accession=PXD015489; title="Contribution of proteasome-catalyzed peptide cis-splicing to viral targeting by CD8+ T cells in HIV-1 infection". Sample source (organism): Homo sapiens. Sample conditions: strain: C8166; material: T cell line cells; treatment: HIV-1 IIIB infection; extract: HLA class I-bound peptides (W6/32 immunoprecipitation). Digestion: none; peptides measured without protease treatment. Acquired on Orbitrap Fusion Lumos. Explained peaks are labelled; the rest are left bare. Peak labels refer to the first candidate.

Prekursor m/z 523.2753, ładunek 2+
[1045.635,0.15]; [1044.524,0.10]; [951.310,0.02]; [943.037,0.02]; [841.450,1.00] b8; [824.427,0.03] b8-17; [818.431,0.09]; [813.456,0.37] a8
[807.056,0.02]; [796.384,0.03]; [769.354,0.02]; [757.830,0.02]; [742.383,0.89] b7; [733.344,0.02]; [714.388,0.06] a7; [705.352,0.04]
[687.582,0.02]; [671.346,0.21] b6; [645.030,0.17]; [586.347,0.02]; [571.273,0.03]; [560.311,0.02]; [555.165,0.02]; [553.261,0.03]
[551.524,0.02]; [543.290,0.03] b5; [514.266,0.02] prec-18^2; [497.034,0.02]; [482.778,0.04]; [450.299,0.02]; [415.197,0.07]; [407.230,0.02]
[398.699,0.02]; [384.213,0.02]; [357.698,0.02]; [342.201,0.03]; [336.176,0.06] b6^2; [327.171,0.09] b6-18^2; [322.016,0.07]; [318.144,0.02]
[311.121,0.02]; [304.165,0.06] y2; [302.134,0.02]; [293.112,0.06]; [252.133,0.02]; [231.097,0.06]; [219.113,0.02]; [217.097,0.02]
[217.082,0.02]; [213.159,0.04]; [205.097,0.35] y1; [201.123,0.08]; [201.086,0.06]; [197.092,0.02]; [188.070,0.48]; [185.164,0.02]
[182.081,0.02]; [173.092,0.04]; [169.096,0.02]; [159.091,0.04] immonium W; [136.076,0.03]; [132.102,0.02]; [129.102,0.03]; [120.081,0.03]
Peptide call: REIGSQAVW
Reliability: high
Mods: none
Formula: C46H72N14O14
Calculated mass: 1044.5352 Da
Share of listed intensity explained: 58%
Protein: Anaphase-promoting complex subunit 10 (ANAPC10, Q9UM13)
Protein's organism: Homo sapiens
Precursor neutral mass: 1044.536 Da
Residues whose order the peaks leave open: R1-S5